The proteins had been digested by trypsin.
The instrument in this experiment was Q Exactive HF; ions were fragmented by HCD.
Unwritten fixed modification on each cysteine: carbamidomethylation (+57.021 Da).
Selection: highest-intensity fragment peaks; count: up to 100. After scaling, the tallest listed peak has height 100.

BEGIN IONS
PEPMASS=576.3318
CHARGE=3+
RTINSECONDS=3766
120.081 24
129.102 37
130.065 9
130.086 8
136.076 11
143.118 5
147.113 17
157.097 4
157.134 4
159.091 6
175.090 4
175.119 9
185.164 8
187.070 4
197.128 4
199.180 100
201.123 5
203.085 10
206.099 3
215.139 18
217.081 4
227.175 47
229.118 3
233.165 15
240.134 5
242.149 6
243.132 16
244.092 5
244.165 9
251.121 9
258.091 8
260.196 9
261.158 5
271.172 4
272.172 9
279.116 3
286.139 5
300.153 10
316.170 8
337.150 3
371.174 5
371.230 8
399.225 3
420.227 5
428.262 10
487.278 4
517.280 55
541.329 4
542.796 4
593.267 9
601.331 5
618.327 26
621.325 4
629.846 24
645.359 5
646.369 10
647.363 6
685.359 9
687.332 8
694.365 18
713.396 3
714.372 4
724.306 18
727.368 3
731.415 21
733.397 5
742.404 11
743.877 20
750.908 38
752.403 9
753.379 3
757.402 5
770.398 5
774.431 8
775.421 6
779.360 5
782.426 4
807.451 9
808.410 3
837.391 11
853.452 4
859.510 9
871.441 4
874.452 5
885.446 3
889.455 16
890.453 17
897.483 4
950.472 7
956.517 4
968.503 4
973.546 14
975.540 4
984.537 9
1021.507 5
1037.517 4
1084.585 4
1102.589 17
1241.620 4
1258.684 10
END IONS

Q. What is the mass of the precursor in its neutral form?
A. M = (m/z − 1.00728) × 3 = 1725.974 Da.

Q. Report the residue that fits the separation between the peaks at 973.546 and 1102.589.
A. Taking the difference yields 129.043, in agreement with glutamate (E), residue mass 129.043.

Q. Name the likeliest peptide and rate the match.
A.
1) LLLEGVENKLTPCLK (near certain)

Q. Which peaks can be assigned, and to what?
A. 199.180 is a2; 517.280 is y4; 227.175 is b2; 750.908 is y13²⁺; 129.102 is y1-H2O; 618.327 is y5; 629.846 is y11²⁺; 731.415 is y6; 694.365 is y12²⁺; 215.139 is int. LT; 1102.589 is y9; 147.113 is y1; 243.132 is int. LE; 973.546 is y8; 300.153 is int. LEG; 1258.684 is y11; 807.451 is y14²⁺; 260.196 is y2; 685.359 is y12-H2O²⁺; 859.510 is y7; 130.086 is y1-NH3; 258.091 is int. PC; 371.174 is int. PCL; 244.092 is int. EN; 201.123 is int. VE-CO; 420.227 is y3; 286.139 is int. EGV; 601.331 is y10²⁺; 157.097 is int. GV; 782.426 is b14-NH3²⁺; 197.128 is int. LT-H2O; 487.278 is y8²⁺; 621.325 is y11-NH3²⁺; 956.517 is y8-NH3; 187.070 is int. EG; 542.796 is y9-H2O²⁺; 1084.585 is y9-H2O; 229.118 is int. VE; 713.396 is y6-H2O; 399.225 is int. LEGV
Probably mixed in: LFDQAFGVPR, 2+, precursor 575.31. Ions: 175.119 is y1; 261.158 is b2; 272.172 is y2; 428.262 is y4; 646.369 is y6; 774.431 is y7; 889.455 is y8